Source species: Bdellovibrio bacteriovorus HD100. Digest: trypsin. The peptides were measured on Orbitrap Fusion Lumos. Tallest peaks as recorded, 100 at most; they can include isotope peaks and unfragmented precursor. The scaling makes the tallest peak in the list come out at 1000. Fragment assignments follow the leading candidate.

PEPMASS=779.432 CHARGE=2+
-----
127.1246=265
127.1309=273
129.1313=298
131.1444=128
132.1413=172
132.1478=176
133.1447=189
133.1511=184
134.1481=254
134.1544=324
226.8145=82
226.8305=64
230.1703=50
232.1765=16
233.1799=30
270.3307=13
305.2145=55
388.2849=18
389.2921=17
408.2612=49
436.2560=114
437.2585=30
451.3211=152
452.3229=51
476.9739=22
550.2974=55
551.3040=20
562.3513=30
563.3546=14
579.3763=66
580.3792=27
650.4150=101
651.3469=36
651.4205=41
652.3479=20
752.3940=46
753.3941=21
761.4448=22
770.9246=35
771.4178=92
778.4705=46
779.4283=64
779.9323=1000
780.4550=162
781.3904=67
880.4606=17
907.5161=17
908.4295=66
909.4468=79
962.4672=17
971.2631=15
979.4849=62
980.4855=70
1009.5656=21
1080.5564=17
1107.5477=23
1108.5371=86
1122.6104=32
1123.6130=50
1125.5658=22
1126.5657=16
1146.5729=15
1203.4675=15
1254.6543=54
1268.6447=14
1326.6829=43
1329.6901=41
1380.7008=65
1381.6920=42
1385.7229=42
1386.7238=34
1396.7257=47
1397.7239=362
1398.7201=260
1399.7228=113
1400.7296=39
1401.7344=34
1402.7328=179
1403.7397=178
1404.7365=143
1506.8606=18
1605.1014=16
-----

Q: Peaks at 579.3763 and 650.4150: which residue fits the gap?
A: The gap amounts to 71.0387; the matching residue is alanine (A) at residue mass 71.0371.

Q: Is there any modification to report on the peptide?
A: Yes, the peptide is modified: a TMTpro tag on the N-terminus and a TMTpro tag on K8.

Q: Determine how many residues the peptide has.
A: A total of 8 residues.

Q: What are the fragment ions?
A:
451.32,y1
579.38,y2
650.42,y3
907.52,y5
1122.61,y7
436.26,b1
550.30,b2
651.35,b3
979.48,b6
1107.55,b7
562.35,y2-NH3
761.44,y4-NH3
962.47,b6-NH3
408.26,a1
770.92,p-NH3²⁺
779.43,p²⁺
305.21,intact tag
127.12,tag reporter
127.13,tag reporter
129.13,tag reporter
131.14,tag reporter
132.14,tag reporter
132.15,tag reporter
133.14,tag reporter
133.15,tag reporter
134.15,tag reporter
134.15,tag reporter
437.26,b1 isotope
452.32,y1 isotope
551.30,b2 isotope
563.35,y2-NH3 isotope
580.38,y2 isotope
651.42,y3 isotope
652.35,b3 isotope
980.49,b6 isotope

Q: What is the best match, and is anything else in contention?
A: (+304.21)-MNTEQAQK(+304.21)
Estimated probability: 0.99

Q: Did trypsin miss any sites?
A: Zero.

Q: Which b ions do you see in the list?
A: b1, b2, b3, b6 and b7.

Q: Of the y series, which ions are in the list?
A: y1, y2, y3, y5 and y7.

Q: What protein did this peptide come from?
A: Tetratricopeptide repeat protein (Bd0043, Q6MRN2), residues 240 to 247.